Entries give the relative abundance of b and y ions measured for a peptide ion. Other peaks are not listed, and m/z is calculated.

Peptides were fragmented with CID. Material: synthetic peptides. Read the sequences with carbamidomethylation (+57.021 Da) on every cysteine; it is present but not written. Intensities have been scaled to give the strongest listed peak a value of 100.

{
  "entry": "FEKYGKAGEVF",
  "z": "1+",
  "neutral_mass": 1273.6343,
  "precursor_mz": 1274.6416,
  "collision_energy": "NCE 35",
  "peak_mz": [1127.57,1109.56,1010.49,998.53,881.45,870.44,824.43,753.39,707.37,650.35,625.30,568.28],
  "y": [3,100,37,20,3,11,11,12,10,3,4,7],
  "ion": ["y10","b10","b9","y9","b8","y8","b7","b6","y7","y6","b5","b4"]
}

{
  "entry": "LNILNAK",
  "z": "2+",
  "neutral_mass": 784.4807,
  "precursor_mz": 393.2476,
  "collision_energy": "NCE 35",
  "peak_mz": [672.40,568.35,558.36,454.30,445.28,341.22,336.71,332.19,279.68,228.13,218.15,147.11],
  "y": [16,1,100,3,55,23,5,19,2,65,5,1],
  "ion": ["y6","b5","y5","b4","y4","b3","y6(2+)","y3","y5(2+)","b2","y2","y1"]
}

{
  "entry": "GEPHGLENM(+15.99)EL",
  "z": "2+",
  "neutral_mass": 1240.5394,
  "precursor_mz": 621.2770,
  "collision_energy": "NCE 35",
  "peak_mz": [1110.45,1055.48,981.41,834.37,821.37,764.35,720.33,651.27,592.77,591.29,555.73,528.24,522.22,491.21,478.20,421.18,408.18,261.14,187.07],
  "y": [2,9,23,8,7,2,23,5,2,14,100,50,14,7,2,7,5,3,2],
  "ion": ["b10","y9","b9","b8","y7","y6","b7","y5","y10(2+)","b6","b10(2+)","y9(2+)","y4","b9(2+)","b5","b4","y3","y2","b2"]
}

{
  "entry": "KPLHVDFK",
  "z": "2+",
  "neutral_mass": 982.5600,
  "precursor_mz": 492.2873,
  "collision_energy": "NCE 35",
  "peak_mz": [855.47,837.46,758.42,690.39,645.34,575.37,508.28,476.30,428.24,419.23,409.21,379.71,339.24,294.18,226.15,147.11],
  "y": [24,8,8,100,6,3,2,5,9,2,2,1,2,74,3,2],
  "ion": ["y7","b7","y6","b6","y5","b5","y4","b4","y7(2+)","b7(2+)","y3","y6(2+)","b3","y2","b2","y1"]
}

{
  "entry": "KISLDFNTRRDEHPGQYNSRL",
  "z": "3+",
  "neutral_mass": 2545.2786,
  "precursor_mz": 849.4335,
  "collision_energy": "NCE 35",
  "peak_mz": [1315.60,1200.58,1153.06,1086.53,1075.59,1071.53,1029.51,995.49,934.47,921.95,837.42,818.44,814.41,806.91,780.40,738.38,736.36,673.86,658.30,652.34,616.35,557.33,467.74],
  "y": [5,43,3,8,3,46,5,41,41,5,16,8,3,54,5,38,8,100,8,8,8,19,5],
  "ion": ["y11","y10","y19(2+)","b18(2+)","b9","y9","b17(2+)","y16(2+)","y8","y15(2+)","y7","b7","y13(2+)","b13(2+)","y6","b12(2+)","y12(2+)","b11(2+)","y11(2+)","y5","b10(2+)","b5","y8(2+)"]
}

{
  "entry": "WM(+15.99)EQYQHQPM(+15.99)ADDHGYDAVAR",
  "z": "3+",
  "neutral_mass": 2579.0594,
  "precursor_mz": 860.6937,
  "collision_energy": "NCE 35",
  "peak_mz": [1433.61,1203.48,1189.52,1167.96,1147.46,1123.98,1118.49,1082.91,1059.46,1019.40,1003.46,995.43,915.35,913.90,888.43,849.87,846.82,789.31,781.34,754.29,751.37,731.80,717.31,696.28,694.35,668.78,591.22,574.23,531.29,502.23,444.72,416.26,334.12],
  "y": [18,18,9,9,45,100,18,100,18,36,27,45,27,18,45,82,9,18,18,18,73,9,82,18,18,9,18,9,9,27,27,45,9],
  "ion": ["y13","b20(2+)","y11","b19(2+)","b8","y19(2+)","y10","b17(2+)","y18(2+)","b7","y9","y17(2+)","b14(2+)","y16(2+)","y8","y15(2+)","b13(2+)","b12(2+)","y14(2+)","b5","y7","b11(2+)","y13(2+)","b10(2+)","y6","y12(2+)","b4","b8(2+)","y5","y9(2+)","y8(2+)","y4","b2"]
}

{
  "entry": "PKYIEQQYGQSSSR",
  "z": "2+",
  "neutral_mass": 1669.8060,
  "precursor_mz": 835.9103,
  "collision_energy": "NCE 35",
  "peak_mz": [1496.70,1445.67,1409.67,1322.64,1282.60,1235.61,1169.52,1107.55,1050.53,1040.48,912.42,887.46,787.38,784.36,759.40,723.34,705.34,631.34,621.30,585.26,564.27,502.30,436.22,389.22,349.18,262.15],
  "y": [4,94,5,7,62,25,94,10,38,100,52,30,30,77,21,5,1,35,69,4,12,19,21,24,6,3],
  "ion": ["b13","y12","b12","b11","y11","b10","y10","b9","b8","y9","y8","b7","y13(2+)","y7","b6","y12(2+)","b12(2+)","b5","y6","y10(2+)","y5","b4","y4","b3","y3","y2"]
}

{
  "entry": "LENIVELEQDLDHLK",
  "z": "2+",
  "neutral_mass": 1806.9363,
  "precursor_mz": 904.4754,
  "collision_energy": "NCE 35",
  "peak_mz": [1661.84,1565.82,1548.75,1451.77,1411.70,1338.69,1296.67,1239.62,1183.58,1110.58,1068.56,997.49,940.50,868.45,847.93,831.42,811.46,783.41,774.88,740.39,726.39,698.37,669.85,625.37,620.31,569.33,555.79,512.28,470.26,397.26,357.18,260.20],
  "y": [11,3,11,6,7,72,7,100,11,61,5,65,14,35,8,3,17,53,17,23,7,16,10,21,2,17,2,17,15,13,22,1],
  "ion": ["b14","y13","b13","y12","b12","y11","b11","y10","b10","y9","b9","y8","b8","y7","y14(2+)","b14(2+)","b7","y13(2+)","b13(2+)","y6","y12(2+)","b6","y11(2+)","y5","y10(2+)","b5","y9(2+)","y4","b4","y3","b3","y2"]
}

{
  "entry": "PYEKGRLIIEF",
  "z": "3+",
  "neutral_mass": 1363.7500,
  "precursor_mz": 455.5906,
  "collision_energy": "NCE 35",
  "peak_mz": [634.38,600.34,552.82,535.82,518.26,479.28,424.26,422.74,408.21,390.17,295.13,261.12,166.09],
  "y": [4,100,4,44,3,9,2,3,2,2,2,4,26],
  "ion": ["y5","b10(2+)","y9(2+)","b9(2+)","b4","b8(2+)","y7(2+)","b7(2+)","y3","b3","y2","b2","y1"]
}